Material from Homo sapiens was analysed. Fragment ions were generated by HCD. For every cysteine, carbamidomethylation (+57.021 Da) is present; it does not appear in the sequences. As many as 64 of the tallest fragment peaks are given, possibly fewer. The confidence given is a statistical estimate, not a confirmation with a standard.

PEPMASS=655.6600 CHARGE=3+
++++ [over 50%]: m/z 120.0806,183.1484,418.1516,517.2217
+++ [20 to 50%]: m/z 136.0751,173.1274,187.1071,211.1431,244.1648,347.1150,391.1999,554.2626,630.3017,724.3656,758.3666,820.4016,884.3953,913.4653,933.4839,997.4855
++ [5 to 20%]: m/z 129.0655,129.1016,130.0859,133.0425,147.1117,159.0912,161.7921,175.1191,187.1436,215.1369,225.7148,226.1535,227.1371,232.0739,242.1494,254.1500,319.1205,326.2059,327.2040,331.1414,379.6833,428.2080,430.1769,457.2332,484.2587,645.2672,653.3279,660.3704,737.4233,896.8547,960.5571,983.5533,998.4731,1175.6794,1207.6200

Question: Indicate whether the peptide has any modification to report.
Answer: Yes - oxidation on M14.

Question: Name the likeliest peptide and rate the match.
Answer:
1. CWAVIQPLLCAVYM[+15.9949]PK 90%

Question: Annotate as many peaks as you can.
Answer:
m/z 147.1117: y1+
m/z 244.1648: y2+
m/z 391.1999: y3+
m/z 554.2626: y4+
m/z 653.3279: y5+
m/z 724.3656: y6+
m/z 884.3953: y7+
m/z 997.4855: y8+
m/z 1207.6200: y10+
m/z 347.1150: b2+
m/z 418.1516: b3+
m/z 517.2217: b4+
m/z 630.3017: b5+
m/z 758.3666: b6+
m/z 129.1016: y1-H2O+
m/z 130.0859: y1-NH3+
m/z 226.1535: y2-H2O+
m/z 227.1371: y2-NH3+
m/z 327.2040: y3-CH4SO+
m/z 660.3704: y6-CH4SO+
m/z 820.4016: y7-CH4SO+
m/z 933.4839: y8-CH4SO+
m/z 133.0425: a1+
m/z 319.1205: a2+
m/z 183.1484: internal PL-CO
m/z 211.1431: internal PL
m/z 232.0739: internal CA
m/z 242.1494: internal IQ
m/z 331.1414: internal CAV
m/z 484.2587: internal PLLC
m/z 136.0751: Imm-Y
m/z 159.0912: Imm-W

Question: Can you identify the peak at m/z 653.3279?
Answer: The annotation at m/z 653.3279 is y5+, which stands for the last 5 residues (VYMPK), charge 1+.

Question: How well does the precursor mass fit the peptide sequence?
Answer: The error is -7.1 ppm, given a calculated m/z of 655.6647.

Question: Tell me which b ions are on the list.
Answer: b2, b3, b4, b5 and b6.